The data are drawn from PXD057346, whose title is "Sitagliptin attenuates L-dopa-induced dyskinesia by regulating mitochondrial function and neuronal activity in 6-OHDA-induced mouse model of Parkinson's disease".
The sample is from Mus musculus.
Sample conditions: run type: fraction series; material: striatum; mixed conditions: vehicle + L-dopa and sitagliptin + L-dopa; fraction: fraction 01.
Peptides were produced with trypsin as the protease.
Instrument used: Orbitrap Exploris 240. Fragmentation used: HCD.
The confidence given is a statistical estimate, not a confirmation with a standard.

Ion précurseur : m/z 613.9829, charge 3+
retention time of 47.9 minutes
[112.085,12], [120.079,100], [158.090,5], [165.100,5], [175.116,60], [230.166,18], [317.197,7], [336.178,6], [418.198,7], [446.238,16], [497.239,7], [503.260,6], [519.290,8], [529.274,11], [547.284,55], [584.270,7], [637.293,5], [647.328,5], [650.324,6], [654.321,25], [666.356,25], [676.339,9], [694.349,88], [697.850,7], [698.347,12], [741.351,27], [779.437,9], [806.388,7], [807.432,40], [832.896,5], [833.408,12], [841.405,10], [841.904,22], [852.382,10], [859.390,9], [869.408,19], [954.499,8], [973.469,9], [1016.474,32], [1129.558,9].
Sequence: [TMT6plex]-SETFIFQSPRQDR - 99%
Mods: a TMT 6/10/11-plex tag on the N-terminus
Formula: C78[13C]4H127N22[15N]O25
Calculated monoisotopic mass: 1838.9478 Da
Neutral mass: 1838.927 Da
Matched peaks: y1 = 175.116 | y3 = 418.198 | y5++ = 336.178 | y10++ = 647.328 | y11++ = 697.850 | b1 = 317.197 | b2 = 446.238 | b3 = 547.284 | b4 = 694.349 | b5 = 807.432 | b6 = 954.499 | b12++ = 833.408 | y1-NH3 = 158.090 | y5-NH3 = 654.321 | y6-NH3 = 741.351 | y7-NH3 = 869.408 | y8-NH3 = 1016.474 | y9-NH3 = 1129.558 | b3-H2O = 529.274 | b4-H2O = 676.339 | a3 = 519.290 | a4 = 666.356 | a5 = 779.437 | int. PRQD = 497.239 | Imm-R-NH3 = 112.085 | Imm-F = 120.079 | intact tag = 230.166